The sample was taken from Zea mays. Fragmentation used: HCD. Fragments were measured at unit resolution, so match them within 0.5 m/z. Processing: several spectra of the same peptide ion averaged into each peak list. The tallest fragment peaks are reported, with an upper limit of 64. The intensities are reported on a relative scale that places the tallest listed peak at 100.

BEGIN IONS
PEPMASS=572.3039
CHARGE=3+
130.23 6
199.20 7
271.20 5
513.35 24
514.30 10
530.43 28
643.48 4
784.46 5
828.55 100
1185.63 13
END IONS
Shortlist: {"RNLESLDIDEILER": 0.90}
Formula: C72H123N21O27; Calculated mass: 1713.8897 Da; Matched intensity: 89%; Cleavages seen: 4 of 13
What each peak is:
| m/z | ion |
|---|---|
| 271.20 | b2 |
| 513.35 | b4 |
| 514.30 | b4 13C |
| 530.43 | y4 |
| 828.55 | b7 |
| 1185.63 | b10 |